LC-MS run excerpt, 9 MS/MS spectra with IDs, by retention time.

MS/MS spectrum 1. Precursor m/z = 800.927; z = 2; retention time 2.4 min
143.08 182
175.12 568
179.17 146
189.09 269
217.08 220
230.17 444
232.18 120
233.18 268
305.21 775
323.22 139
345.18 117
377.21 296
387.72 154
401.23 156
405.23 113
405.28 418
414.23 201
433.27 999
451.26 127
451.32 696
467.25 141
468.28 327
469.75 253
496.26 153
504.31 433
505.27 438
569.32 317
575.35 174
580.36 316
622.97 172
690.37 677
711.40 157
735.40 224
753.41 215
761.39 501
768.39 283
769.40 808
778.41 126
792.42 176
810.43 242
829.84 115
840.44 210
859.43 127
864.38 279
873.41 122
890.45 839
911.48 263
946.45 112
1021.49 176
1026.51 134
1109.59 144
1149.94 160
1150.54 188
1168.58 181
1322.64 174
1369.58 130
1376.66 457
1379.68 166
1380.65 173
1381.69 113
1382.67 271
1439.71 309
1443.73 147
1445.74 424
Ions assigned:
305.21 whole tag
405.28 a1
433.27 b1
451.32 y1
504.31 b2
575.35 b3
580.36 y2
690.37 b4
711.40 y3
792.42 parent-17(2+)
840.44 y4
890.45 b6
911.48 y5
1021.49 b7
1026.51 y6
1150.54 b8
1168.58 y8
Candidate: [TMTpro]-QAADAEMEK[TMTpro], 99%
Formula: C55[13C]14H115N13[15N]4O23S
Monoisotopic mass: 1599.8424 Da
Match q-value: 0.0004
Taxon: Homo sapiens
Observed mass: 1599.839 Da

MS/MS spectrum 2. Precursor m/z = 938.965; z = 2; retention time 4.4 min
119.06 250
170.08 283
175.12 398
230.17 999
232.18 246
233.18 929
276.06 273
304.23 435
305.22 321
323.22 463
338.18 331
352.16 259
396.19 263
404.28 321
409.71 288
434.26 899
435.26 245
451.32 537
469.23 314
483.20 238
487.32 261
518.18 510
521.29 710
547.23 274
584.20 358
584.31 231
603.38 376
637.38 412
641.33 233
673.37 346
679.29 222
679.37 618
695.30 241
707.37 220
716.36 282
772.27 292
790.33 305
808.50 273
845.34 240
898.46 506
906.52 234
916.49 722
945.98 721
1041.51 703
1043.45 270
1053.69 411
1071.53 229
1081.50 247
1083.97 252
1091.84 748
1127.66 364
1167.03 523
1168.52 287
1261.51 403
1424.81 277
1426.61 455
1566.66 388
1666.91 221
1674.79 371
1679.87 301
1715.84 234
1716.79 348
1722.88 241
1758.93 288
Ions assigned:
434.26 b1
451.32 y1
521.29 b2
679.37 a3
707.37 b3
1041.51 y6
1081.50 b6
1168.52 b7
1426.61 b9
Candidate: [TMTpro]-ESWEMNSEEK[TMTpro], 99%
Formula: C68[13C]14H127N15[15N]4O28S
Monoisotopic mass: 1875.9170 Da
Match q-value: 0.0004
Taxon: Homo sapiens
Observed mass: 1875.915 Da

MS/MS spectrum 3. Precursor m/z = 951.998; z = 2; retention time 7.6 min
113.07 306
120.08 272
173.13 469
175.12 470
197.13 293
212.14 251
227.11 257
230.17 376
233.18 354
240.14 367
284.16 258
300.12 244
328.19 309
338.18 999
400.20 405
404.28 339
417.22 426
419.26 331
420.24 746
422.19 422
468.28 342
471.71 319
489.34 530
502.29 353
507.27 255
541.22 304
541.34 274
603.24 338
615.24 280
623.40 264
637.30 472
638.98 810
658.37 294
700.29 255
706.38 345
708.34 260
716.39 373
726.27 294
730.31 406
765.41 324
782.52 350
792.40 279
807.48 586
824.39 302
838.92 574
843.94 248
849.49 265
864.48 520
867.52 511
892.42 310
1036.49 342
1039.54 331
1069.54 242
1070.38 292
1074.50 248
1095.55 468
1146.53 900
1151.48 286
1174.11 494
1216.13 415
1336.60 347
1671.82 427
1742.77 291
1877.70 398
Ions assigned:
120.08 imm. F
420.24 b1
507.27 b2
623.40 y3
792.40 b5
867.52 y5
Candidate: [TMTpro]-DSIGDEDPFTAK[TMTpro], 90%
Formula: C71[13C]14H133N15[15N]4O29
Monoisotopic mass: 1901.9868 Da
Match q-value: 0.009
Taxon: Homo sapiens
Observed mass: 1901.981 Da

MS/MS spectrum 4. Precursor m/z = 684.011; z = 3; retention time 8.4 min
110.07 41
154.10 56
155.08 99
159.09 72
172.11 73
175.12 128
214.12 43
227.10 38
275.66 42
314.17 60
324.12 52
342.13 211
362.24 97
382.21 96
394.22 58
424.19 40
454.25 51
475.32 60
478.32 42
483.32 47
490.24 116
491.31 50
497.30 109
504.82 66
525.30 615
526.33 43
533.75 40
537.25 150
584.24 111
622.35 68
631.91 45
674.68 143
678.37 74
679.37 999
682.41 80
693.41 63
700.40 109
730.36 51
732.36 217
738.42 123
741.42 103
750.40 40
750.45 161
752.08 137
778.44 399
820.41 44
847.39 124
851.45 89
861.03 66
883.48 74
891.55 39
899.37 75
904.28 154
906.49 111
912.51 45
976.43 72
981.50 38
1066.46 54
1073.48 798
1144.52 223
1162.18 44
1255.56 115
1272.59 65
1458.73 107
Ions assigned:
155.08 int. PG
159.09 imm. W
175.12 y1
227.10 int. PE
324.12 int. PED-18
342.13 int. PED
362.24 b1
382.21 int. PGVQ
490.24 y3
497.30 a2
525.30 b2
537.25 y8(2+)
622.35 b3
679.37 b4
732.36 y5
750.45 a5
778.44 b5
847.39 y6
906.49 b6
976.43 y7
1073.48 y8
1144.52 y9
1255.56 y10-17
1272.59 y10
Candidate: [TMTpro]-GYPGVQAPEDLEWER, 99%
Formula: C86[13C]7H137N21[15N]2O29
Monoisotopic mass: 2049.0128 Da
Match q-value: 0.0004
Taxon: Homo sapiens
Observed mass: 2049.011 Da

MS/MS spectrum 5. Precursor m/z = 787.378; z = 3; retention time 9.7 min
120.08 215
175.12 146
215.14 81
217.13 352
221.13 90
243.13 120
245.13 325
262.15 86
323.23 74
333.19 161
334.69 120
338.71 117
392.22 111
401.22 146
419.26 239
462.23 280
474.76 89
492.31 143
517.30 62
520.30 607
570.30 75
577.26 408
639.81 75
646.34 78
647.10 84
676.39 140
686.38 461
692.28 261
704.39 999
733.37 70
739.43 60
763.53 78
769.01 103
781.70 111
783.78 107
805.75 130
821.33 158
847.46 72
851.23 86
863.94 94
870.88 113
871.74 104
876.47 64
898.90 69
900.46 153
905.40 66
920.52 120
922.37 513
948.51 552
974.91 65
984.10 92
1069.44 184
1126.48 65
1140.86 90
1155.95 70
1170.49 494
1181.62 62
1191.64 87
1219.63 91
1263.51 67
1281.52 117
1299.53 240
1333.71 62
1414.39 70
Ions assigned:
120.08 imm. F
175.12 y1
215.14 int. IE-28
217.13 int. PF-28
243.13 int. IE
245.13 int. PF
262.15 y2
333.19 y3
419.26 b1
462.23 y4
492.31 a2
520.30 b2
577.26 y5
676.39 a4
686.38 b4-18
692.28 y6
704.39 b4
781.70 parent-17(3+)
821.33 y7
920.52 a6
922.37 y8
948.51 b6
1069.44 y9
1170.49 y10
1281.52 y11-18
1299.53 y11
Candidate: [TMTpro]-NTPSPFIETFTEDDEASR, 99%
Formula: C96[13C]7H155N23[15N]2O38
Monoisotopic mass: 2359.1140 Da
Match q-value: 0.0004
Taxon: Homo sapiens
Observed mass: 2359.112 Da

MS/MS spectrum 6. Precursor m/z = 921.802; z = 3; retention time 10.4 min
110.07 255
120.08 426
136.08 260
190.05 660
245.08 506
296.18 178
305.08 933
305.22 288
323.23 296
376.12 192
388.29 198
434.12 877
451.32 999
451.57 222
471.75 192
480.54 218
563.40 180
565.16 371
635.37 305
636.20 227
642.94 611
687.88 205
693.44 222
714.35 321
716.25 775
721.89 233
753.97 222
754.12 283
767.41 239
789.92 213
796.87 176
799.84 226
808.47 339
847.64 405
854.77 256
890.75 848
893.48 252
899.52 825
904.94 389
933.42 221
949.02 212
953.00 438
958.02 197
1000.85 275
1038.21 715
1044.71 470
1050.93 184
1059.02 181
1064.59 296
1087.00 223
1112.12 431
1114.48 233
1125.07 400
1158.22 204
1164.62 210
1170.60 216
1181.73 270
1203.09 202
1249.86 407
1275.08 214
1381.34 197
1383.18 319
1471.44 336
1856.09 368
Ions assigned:
190.05 b1
305.08 b2
305.22 whole tag
376.12 int. DEM
434.12 b3
451.32 y1
565.16 b4
636.20 b5
693.44 y3
808.47 y4
899.52 y10(2+)
1064.59 y13(2+)
Candidate: [Acetyl]-M[Oxidation]DEMATTQISK[TMTpro]DELDELK[TMTpro], 99%
Formula: C104[13C]14H197N23[15N]4O43S2
Monoisotopic mass: 2762.3851 Da
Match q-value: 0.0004
Taxon: Homo sapiens
Observed mass: 2762.384 Da

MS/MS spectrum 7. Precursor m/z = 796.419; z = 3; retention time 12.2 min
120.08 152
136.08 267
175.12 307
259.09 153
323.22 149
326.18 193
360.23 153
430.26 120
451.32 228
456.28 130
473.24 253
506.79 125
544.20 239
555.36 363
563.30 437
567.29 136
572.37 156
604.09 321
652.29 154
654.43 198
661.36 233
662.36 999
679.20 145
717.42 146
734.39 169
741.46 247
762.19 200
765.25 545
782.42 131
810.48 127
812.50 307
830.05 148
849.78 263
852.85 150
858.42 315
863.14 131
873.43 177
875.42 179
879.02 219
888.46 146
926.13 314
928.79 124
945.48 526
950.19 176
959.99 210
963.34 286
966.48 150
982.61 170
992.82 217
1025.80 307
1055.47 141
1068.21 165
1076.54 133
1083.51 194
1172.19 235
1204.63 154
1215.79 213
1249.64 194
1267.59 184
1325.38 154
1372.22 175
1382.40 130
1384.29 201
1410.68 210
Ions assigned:
175.12 y1
326.18 y3-17
456.28 y9(2+)
544.20 int. PEGME
555.36 y5
563.30 b2
654.43 y6
662.36 b3
741.46 y7
812.50 y8
888.46 b5
945.48 b6
982.61 y10
1076.54 b7
Candidate: [TMTpro]-EEVPEGMEEAAVASVVLPAR, 99%
Formula: C97[13C]7H172N24[15N]2O35S
Monoisotopic mass: 2386.2375 Da
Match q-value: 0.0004
Taxon: Homo sapiens
Observed mass: 2386.235 Da

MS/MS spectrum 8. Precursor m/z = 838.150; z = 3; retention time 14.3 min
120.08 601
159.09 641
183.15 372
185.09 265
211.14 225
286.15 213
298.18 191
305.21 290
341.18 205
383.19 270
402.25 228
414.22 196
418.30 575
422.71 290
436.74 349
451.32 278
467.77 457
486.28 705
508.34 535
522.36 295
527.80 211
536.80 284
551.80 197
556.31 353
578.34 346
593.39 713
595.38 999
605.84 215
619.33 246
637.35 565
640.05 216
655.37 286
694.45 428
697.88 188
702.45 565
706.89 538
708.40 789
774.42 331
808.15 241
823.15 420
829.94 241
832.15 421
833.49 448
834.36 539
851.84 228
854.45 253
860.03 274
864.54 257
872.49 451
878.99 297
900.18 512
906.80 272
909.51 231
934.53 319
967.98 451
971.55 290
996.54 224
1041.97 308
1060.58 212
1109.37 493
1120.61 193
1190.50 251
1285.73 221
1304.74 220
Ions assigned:
120.08 imm. F
305.21 whole tag
451.32 y1
522.36 y2
593.39 y3
832.15 parent-18(3+)
872.49 b5
971.55 b6
Candidate: [TMTpro]-GFSYLVTGVTTVGVAYAAK[TMTpro], 90%
Formula: C105[13C]14H188N22[15N]4O32
Monoisotopic mass: 2511.4234 Da
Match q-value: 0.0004
Observed mass: 2511.428 Da

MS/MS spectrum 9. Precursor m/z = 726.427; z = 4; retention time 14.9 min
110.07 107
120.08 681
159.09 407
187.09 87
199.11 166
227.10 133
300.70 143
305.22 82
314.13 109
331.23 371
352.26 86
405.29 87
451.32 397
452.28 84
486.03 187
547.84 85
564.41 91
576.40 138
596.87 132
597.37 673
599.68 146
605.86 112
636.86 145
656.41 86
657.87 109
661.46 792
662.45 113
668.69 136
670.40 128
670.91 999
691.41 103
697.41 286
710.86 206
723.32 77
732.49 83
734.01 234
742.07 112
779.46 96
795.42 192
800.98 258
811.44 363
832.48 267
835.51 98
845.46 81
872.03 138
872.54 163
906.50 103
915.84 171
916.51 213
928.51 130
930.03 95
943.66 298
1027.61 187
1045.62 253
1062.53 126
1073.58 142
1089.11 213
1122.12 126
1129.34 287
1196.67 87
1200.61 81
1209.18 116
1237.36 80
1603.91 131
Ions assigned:
120.08 imm. F
159.09 imm. W
199.11 int. PE-28
227.10 int. PE
305.22 whole tag
314.13 int. PES
331.23 y3(2+)
451.32 y1
547.84 b4(2+)
564.41 y2
597.37 b5(2+)
661.46 y3
670.91 b6(2+)
732.49 y4
800.98 b8(2+)
1027.61 y7-18
1045.62 y7
Candidate: [TMTpro]-K[TMTpro]EDLVFIFWAPESAPLK[TMTpro], 99%
Formula: C121[13C]21H219N23[15N]6O34
Monoisotopic mass: 2901.6826 Da
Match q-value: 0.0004
Observed mass: 2901.679 Da

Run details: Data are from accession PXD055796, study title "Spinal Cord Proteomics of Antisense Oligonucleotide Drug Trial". Species of origin: Homo sapiens. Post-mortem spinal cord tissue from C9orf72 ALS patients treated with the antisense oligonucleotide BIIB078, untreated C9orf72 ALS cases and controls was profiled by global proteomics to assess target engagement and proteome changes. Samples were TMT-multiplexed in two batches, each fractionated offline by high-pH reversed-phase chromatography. Conditions of this sample: run type: fraction series; material: spinal cord tissue; extract: high-pH reversed-phase peptide fraction; fraction: 49. Proteolysis was carried out with trypsin. Spectra were acquired by HCD fragmentation; the instrument was Orbitrap Astral.